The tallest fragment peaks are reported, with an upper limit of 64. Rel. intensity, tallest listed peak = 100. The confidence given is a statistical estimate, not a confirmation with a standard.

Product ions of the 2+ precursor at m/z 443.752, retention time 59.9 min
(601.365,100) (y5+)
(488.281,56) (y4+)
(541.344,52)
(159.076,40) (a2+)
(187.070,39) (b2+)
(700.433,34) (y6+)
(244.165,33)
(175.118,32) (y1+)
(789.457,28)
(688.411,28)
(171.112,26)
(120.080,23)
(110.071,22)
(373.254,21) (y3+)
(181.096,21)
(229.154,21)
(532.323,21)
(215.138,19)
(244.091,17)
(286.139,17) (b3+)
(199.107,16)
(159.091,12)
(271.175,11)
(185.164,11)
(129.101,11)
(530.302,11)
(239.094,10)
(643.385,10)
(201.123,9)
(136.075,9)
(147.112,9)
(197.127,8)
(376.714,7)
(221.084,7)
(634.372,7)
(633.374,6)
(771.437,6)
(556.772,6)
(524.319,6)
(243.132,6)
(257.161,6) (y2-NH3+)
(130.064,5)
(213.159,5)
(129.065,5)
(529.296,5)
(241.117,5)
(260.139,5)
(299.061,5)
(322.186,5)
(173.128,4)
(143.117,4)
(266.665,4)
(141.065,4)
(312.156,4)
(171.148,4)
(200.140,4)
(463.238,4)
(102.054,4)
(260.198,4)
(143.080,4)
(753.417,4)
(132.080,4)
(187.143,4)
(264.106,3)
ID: DAVLDVVR
Est. probability: 99%
PTMs: none; Elemental formula: C38H67N11O13; Monoisotopic mass: 885.4920 Da; Explained intensity: 37%; Bond coverage: 5 of 7; Observed mass: 885.489 Da

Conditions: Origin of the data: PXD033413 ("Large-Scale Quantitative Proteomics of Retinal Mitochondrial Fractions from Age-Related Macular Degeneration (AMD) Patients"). Sample source (organism): Homo sapiens. The sample: material: retinal pigment epithelium, organelle-enriched fraction; clinical group: early AMD (Minnesota Grading System stage 2). Digestion enzyme: trypsin. The experiment used Orbitrap Fusion Lumos as its mass spectrometer.